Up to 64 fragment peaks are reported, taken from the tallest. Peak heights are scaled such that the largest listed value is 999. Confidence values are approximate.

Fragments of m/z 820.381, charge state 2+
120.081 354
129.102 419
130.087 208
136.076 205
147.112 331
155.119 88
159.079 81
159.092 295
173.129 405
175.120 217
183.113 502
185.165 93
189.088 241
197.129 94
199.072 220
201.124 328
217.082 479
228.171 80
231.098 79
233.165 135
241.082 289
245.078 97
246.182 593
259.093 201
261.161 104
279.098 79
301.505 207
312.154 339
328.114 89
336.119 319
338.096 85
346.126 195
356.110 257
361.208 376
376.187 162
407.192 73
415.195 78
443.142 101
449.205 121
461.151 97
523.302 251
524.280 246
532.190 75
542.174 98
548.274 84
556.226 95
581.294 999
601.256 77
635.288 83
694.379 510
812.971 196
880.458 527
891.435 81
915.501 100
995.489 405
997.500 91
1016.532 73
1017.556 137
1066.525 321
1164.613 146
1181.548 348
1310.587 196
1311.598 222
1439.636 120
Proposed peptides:
1. LSEEDADWLGYDVK - 99%
Modifications: none | Formula: C73H106N16O27 | Backbone bonds with an ion: 11 of 13 | Precursor neutral mass: 1638.747 Da | Residues whose order the peaks leave open: L1-S2, G10-Y11
Fragment matches: [(147.11, "y1"), (246.18, "y2"), (361.21, "y3"), (581.29, "y5"), (694.38, "y6"), (880.46, "y7"), (995.49, "y8"), (1066.53, "y9"), (1181.55, "y10"), (1310.59, "y11"), (1439.64, "y12"), (201.12, "b2"), (129.10, "y1-H2O"), (130.09, "y1-NH3"), (228.17, "y2-H2O"), (183.11, "b2-H2O"), (312.15, "b3-H2O"), (556.23, "b5-H2O"), (173.13, "a2"), (189.09, "int(SE-CO)"), (199.07, "int(SE-H2O)"), (217.08, "int(SE)"), (231.10, "int(EE-CO)"), (241.08, "int(EE-H2O)"), (245.08, "int(ED)"), (259.09, "int(EE)"), (279.10, "int(YD)"), (328.11, "int(SEE-H2O)"), (336.12, "int(GYD)"), (346.13, "int(SEE)"), (449.21, "int(LGYD)"), (461.15, "int(SEED)"), (136.08, "immonium Y"), (159.09, "immonium W"), (1311.60, "y11 M+1")]

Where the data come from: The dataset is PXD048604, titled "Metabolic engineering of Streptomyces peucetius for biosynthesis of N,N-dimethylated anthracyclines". Sample from Streptomyces peucetius subsp. caesius. The protein sample was treated with trypsin for digestion. Spectra were acquired by HCD fragmentation; the instrument was Q Exactive HF.